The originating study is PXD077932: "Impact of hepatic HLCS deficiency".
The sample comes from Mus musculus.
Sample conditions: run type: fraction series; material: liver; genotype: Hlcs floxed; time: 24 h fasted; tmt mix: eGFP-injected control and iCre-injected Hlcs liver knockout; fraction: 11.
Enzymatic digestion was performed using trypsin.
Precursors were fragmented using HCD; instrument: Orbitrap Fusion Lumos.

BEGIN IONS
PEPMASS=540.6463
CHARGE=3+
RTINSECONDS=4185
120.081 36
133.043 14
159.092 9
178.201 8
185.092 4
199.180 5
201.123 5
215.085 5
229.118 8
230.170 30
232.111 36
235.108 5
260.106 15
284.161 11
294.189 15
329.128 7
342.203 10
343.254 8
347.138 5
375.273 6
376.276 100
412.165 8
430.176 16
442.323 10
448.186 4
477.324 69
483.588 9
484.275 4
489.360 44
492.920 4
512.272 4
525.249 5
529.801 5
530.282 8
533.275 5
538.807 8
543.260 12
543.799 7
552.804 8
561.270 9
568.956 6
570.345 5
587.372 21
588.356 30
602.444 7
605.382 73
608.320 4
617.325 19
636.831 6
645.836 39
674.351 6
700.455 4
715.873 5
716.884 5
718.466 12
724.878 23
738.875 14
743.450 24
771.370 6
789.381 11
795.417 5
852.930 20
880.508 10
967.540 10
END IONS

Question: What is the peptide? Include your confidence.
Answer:
#1 C(cam)VSTLLDLIQTK(tmt) [almost certain, 99%]

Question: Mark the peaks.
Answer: 376.276 -> y1; 605.382 -> y3; 477.324 -> y2; 232.111 -> a2; 588.356 -> y3-NH3; 230.170 -> intact tag; 587.372 -> y3-H2O; 430.176 -> b4-H2O; 294.189 -> y3-H2O++; 260.106 -> b2; 133.043 -> a1; 718.466 -> y4; 543.260 -> b5-H2O; 789.381 -> b7; 342.203 -> int. LLD; 561.270 -> b5; 229.118 -> int. LD; 329.128 -> b3-H2O; 674.351 -> b6; 771.370 -> b7-H2O; 347.138 -> b3; 201.123 -> int. LD-CO; 533.275 -> a5; 700.455 -> y4-H2O; 448.186 -> b4

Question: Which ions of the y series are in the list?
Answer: y1, y2, y3 and y4.

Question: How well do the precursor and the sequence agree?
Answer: Calculated m/z: 540.6462; error: +0.2 ppm.